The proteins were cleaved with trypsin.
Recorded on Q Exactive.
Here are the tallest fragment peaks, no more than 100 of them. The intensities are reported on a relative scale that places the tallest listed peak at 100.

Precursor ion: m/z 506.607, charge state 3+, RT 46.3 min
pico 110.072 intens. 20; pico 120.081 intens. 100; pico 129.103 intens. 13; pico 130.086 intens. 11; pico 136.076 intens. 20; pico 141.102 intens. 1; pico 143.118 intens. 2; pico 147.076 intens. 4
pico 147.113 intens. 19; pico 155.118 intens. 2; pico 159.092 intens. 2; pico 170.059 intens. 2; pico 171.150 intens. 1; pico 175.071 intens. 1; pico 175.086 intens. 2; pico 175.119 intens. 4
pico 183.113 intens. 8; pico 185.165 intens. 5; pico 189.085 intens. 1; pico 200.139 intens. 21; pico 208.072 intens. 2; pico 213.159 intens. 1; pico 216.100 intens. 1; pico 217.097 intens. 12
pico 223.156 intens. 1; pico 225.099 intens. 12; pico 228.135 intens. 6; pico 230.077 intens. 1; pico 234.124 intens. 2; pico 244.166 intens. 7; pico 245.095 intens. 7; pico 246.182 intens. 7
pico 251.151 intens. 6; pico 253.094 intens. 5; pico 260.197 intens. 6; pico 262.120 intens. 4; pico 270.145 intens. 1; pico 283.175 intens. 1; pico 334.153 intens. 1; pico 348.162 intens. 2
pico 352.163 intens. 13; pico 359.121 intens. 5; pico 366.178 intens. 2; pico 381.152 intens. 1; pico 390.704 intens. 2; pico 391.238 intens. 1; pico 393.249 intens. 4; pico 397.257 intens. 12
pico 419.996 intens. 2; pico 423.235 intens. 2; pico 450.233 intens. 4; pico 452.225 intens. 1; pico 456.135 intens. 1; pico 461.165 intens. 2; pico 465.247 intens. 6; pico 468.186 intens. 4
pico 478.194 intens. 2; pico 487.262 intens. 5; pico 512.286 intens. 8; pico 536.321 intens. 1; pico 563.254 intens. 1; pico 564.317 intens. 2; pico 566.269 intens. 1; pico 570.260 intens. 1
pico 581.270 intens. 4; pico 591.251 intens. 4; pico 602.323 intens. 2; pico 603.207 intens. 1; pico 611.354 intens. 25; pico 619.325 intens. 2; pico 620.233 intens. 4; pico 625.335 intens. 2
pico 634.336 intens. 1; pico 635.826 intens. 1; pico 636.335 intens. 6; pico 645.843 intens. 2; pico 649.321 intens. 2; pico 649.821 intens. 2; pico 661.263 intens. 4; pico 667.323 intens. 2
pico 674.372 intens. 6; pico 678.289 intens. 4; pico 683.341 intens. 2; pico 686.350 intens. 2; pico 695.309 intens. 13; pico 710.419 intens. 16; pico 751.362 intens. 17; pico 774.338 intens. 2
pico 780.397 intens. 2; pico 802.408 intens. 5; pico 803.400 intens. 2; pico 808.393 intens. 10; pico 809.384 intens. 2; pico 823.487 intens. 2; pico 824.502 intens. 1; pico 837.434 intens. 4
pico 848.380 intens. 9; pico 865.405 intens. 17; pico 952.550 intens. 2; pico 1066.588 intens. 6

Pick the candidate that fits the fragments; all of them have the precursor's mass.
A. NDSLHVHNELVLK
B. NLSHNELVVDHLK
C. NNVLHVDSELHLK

B
Count the b and y ions that match: 4 for A, 17 for B and 4 for C.

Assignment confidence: 0.99
Peak assignments:
y5	611.354
a2	200.139
Imm-H	110.072
y1	147.113
y6	710.419
b6	695.309
VDH internal	352.163
y1-H2O	129.103
y3	397.257
y1-NH3	130.086
b7	808.393
y4	512.286
y9	1066.588
VDHL internal	465.247
b2	228.135
y2	260.197
SHNE internal	468.186
b6-NH3	678.289
DHL internal	366.178
y10++	602.323
a7	780.397
y11++	645.843
b6++	348.162
b12++	686.350
y8	952.550
b4	452.225
b5	566.269
HNE internal	381.152